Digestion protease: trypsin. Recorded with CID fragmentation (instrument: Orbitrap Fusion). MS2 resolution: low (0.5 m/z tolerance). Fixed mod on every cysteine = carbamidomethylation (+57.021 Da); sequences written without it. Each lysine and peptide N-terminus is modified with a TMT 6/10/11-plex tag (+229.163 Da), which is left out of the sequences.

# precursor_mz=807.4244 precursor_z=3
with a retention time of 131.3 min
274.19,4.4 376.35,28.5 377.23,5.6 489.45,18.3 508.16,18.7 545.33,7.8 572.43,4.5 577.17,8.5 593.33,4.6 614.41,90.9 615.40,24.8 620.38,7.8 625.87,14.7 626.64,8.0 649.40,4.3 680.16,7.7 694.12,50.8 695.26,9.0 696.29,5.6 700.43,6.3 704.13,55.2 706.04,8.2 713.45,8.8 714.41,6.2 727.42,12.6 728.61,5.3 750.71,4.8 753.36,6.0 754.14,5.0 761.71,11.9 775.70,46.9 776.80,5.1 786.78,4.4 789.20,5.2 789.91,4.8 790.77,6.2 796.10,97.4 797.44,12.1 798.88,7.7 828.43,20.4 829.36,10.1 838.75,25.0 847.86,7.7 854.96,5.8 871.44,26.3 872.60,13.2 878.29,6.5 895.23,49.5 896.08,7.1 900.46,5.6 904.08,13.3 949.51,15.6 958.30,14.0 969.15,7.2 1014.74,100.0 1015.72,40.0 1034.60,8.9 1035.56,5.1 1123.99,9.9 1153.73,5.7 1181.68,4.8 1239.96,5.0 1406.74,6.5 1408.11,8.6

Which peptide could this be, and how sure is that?
TQLGAQWPQFYGSLPQDVR [0.99]

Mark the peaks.
274.19: y2+ | 614.41: y5+ | 727.42: y6+ | 871.44: y8+ | 1034.60: y9+ | 1181.68: y10+ | 1406.74: y12+ | 704.13: y12++ | 572.43: b3+ | 700.43: b5+ | 828.43: b6+ | 1014.74: b7+ | 620.38: b9++ | 694.12: b10++ | 775.70: b11++ | 904.08: b14++ | 1123.99: b18++ | 838.75: b13-H2O++ | 895.23: b14-H2O++ | 615.40: y5+ isotope | 728.61: y6+ isotope | 829.36: b6+ isotope | 872.60: y8+ isotope | 1015.72: b7+ isotope | 1035.56: y9+ isotope

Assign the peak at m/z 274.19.
m/z 274.19 = y2+; the last 2 residues (VR), charge 1+.